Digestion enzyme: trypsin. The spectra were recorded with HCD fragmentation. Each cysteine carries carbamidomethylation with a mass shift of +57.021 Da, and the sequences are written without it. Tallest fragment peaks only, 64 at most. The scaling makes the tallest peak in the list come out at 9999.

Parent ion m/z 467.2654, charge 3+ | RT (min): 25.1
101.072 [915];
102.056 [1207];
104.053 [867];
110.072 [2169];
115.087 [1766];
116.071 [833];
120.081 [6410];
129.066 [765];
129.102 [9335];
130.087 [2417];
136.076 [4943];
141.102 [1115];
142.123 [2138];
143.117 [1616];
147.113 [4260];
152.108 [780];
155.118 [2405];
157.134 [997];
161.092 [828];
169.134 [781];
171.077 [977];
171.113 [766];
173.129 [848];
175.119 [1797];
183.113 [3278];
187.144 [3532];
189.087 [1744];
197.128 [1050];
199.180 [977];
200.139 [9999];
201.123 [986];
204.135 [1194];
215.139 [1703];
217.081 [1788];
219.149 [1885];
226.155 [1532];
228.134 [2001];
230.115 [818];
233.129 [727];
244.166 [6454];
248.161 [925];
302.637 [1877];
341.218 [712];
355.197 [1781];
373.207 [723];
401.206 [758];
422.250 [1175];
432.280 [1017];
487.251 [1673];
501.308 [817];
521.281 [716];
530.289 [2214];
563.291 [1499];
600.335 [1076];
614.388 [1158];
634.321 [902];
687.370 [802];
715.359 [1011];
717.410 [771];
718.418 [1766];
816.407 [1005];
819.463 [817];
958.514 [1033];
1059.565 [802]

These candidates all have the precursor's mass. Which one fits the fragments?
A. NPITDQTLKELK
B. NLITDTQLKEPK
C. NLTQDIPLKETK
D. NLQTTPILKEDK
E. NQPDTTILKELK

B fits best.

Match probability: 0.99
Fragment annotation: {"y1+": 147.113, "y2+": 244.166, "y3+": 373.207, "y4+": 501.308, "y5+": 614.388, "y7++": 422.250, "y8+": 958.514, "y9+": 1059.565, "y9++": 530.289, "b2+": 228.134, "b3+": 341.218, "y1-H2O+": 129.102, "y1-NH3+": 130.087, "y2-H2O+": 226.155, "y3-H2O+": 355.197, "y9-H2O++": 521.281, "a2+": 200.139, "immonium Q": 101.072, "immonium E": 102.056}